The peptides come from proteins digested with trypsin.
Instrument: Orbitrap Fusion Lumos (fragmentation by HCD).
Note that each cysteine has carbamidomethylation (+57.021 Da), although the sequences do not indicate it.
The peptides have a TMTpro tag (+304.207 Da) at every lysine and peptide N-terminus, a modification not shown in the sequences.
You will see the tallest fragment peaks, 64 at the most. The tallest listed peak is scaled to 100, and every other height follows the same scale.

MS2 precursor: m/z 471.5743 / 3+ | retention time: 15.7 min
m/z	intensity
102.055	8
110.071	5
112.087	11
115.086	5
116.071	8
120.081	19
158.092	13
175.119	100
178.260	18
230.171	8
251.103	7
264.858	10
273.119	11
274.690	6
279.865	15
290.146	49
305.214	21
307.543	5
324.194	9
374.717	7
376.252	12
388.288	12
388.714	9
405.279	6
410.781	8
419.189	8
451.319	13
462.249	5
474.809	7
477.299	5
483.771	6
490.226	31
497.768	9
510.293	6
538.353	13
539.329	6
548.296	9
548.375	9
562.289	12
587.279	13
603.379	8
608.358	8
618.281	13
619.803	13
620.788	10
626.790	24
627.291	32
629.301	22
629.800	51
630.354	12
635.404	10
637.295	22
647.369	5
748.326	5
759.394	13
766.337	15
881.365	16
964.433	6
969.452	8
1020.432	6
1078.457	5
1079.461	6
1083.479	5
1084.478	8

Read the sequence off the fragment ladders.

From precursor m/z 471.5743 and charge 3+, the neutral mass comes to 1411.701 Da.

y ions read from the C-terminal end; the starting point is water plus a proton (19.018):
y1 175.119: +156.101 = R
y2 290.146: +115.027 = D
y3 419.189: +129.043 = E
y4 490.226: +71.037 = A
y5 637.295: +147.069 = F
y6 766.337: +129.042 = E
y7 881.365: +115.028 = D
Intact peptide (MH+) less the final y ion: 531.34 = a gap, perhaps A + R, or L/I + N, or Q + V, after taking off the terminal +304.21

Putting the steps together: (531.34 Da)DEFAEDR. This is not a full sequence.

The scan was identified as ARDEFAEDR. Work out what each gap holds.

531.34: (tmtpro)-AR, 531.345 by calculation
Its calculated mass is 1411.702 Da, and the precursor gives 1411.701.

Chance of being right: 0.99
Fragment annotation: 102.055 immonium E | 112.087 immonium R-NH3 | 120.081 immonium F | 158.092 y1-NH3 | 175.119 y1 | 273.119 y2-NH3 | 290.146 y2 | 305.214 whole tag | 324.194 b3^2 | 376.252 b1 | 388.714 b4^2 | 419.189 y3 | 462.249 b5^2 | 490.226 y4 | 497.768 b6^2 | 562.289 b7^2 | 619.803 b8^2 | 630.354 b3-NH3 | 637.295 y5 | 748.326 y6-H2O | 759.394 b4-NH3 | 766.337 y6 | 881.365 y7 | 1020.432 y8-NH3